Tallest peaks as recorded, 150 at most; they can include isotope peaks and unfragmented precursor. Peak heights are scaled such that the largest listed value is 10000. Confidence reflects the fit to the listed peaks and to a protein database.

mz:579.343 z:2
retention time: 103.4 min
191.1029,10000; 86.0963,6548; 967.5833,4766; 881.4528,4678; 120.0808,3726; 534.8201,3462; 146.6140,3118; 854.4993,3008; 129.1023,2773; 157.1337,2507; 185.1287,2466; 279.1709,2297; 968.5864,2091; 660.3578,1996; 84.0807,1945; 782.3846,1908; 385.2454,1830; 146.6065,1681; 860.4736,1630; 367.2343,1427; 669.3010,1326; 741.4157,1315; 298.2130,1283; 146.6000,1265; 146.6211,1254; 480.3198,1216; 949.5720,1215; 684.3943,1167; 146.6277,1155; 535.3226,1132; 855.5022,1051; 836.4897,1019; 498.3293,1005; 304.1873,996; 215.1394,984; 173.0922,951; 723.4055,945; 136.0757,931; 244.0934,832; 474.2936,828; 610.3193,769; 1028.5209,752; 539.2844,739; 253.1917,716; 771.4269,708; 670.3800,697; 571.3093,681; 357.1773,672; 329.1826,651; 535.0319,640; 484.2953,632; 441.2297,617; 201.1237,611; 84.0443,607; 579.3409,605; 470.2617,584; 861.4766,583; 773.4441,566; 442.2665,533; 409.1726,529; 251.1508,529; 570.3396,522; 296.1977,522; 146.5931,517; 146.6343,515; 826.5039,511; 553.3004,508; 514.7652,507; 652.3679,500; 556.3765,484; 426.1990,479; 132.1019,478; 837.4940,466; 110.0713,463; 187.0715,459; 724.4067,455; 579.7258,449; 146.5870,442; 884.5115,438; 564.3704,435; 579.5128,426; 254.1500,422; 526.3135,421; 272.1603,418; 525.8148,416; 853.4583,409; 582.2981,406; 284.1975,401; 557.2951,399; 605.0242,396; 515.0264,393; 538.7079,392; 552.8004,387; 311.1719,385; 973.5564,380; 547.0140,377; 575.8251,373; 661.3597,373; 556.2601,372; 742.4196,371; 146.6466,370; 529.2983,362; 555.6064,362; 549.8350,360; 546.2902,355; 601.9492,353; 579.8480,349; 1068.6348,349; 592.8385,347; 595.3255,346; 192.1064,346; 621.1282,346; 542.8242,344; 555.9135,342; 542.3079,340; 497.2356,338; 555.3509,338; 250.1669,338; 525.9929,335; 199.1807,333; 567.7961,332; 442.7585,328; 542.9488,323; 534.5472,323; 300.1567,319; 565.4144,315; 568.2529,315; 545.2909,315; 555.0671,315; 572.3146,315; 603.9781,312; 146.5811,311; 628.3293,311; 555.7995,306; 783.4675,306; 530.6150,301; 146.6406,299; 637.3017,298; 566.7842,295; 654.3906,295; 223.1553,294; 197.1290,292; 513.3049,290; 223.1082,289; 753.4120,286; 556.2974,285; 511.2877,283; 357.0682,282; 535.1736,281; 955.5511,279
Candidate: ALISLGEGLITA
Posterior probability: 0.99
Modified residues: none
Chemical formula: C52H92N12O17
Calculated monoisotopic mass: 1156.6703 Da
Backbone bonds with an ion: 10 of 11
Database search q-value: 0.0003
Protein match: Ran GTPase-activating protein 1 (RANGAP1, P46060)
Position in protein: 99-110
Measured neutral mass: 1156.671 Da
Order not shown by the fragments: A1-L2
Assigned peaks:
| m/z | ion |
|---|---|
| 191.1029 | y2 +TA |
| 304.1873 | y3 +I |
| 474.2936 | y5 +GL |
| 660.3578 | y7 +GE |
| 773.4441 | y8 +L |
| 860.4736 | y9 +S |
| 973.5564 | y10 +I |
| 185.1287 | b2 +AL |
| 298.2130 | b3 +I |
| 385.2454 | b4 +S |
| 498.3293 | b5 +L |
| 555.3509 | b6 +G |
| 684.3943 | b7 +E |
| 741.4157 | b8 +G |
| 854.4993 | b9 +L |
| 967.5833 | b10 +I |
| 1068.6348 | b11 +T |
| 173.0922 | y2-H2O |
| 955.5511 | y10-H2O |
| 367.2343 | b4-H2O |
| 480.3198 | b5-H2O |
| 723.4055 | b8-H2O |
| 836.4897 | b9-H2O |
| 949.5720 | b10-H2O |
| 157.1337 | a2 |
| 826.5039 | a9 |
| 570.3396 | p-H2O^2+ |
| 579.3409 | p^2+ |
| 187.0715 | int GE |
| 197.1290 | int IT-H2O |
| 201.1237 | int IS |
| 215.1394 | int IT |
| 244.0934 | int GEG |
| 284.1975 | int GLI |
| 300.1567 | int LGE |
| 357.1773 | int LGEG |
| 84.0443 | imm. E-H2O |
| 86.0963 | imm. L/I |
| 192.1064 | y2 13C |
| 579.8480 | p^2+ 13C |
| 661.3597 | y7 13C |
| 724.4067 | b8-H2O 13C |
| 742.4196 | b8 13C |
| 837.4940 | b9-H2O 13C |
| 855.5022 | b9 13C |
| 861.4766 | y9 13C |
| 968.5864 | b10 13C |

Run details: Organism: Homo sapiens. No protease was added before measurement. Instrument: Orbitrap Fusion; fragmentation: HCD.